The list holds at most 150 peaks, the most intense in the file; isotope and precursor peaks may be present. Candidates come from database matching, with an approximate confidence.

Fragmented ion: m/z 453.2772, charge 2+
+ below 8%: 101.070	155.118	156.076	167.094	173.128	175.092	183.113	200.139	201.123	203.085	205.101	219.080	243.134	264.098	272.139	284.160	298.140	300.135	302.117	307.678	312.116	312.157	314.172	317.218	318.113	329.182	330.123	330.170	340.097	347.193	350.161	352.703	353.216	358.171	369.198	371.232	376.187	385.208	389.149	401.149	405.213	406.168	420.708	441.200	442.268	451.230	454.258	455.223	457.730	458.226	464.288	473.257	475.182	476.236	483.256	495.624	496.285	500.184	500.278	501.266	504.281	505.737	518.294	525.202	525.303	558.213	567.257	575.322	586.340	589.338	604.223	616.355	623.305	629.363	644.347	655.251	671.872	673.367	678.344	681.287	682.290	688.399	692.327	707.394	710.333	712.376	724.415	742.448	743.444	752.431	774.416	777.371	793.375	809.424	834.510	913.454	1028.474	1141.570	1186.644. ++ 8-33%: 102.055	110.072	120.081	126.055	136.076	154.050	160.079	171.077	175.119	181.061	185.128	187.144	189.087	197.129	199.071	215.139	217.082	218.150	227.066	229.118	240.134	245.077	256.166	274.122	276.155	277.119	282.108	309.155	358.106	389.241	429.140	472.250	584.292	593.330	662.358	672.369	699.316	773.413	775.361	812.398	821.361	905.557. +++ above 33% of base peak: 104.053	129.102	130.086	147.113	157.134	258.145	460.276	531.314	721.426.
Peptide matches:
1. ALKEFVAK (99%)
Share of listed intensity explained: 30%
Bonds covered: 7 of 7
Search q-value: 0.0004
Taxon: Mus musculus
Residues whose order the peaks leave open: none
Peaks accounted for: 147.113 = y1 | 218.150 = y2 | 317.218 = y3 | 464.288 = y4 | 593.330 = y5 | 721.426 = y6 | 834.510 = y7 | 185.128 = b2 | 442.268 = b4 | 589.338 = b5 | 688.399 = b6 | 129.102 = y1-H2O | 130.086 = y1-NH3 | 200.139 = y2-H2O | 201.123 = y2-NH3 | 575.322 = y5-H2O | 352.703 = y6-NH3++ | 157.134 = a2 | 353.216 = internal LKE-H2O | 371.232 = internal LKE | 376.187 = internal EFV | 405.213 = internal KEF | 504.281 = internal KEFV | 518.294 = internal LKEF | 102.055 = E immonium | 120.081 = F immonium
Likely co-fragmented peptide: EDMAALEK, 2+, precursor 453.72. Ions: 245.077 = b2 | 276.155 = y2 | 389.241 = y3 | 460.276 = y4 | 531.314 = y5 | 662.358 = y6

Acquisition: In terms of species, the sample is from Mus musculus. The protein sample was treated with trypsin for digestion. Source instrument: Q Exactive HF.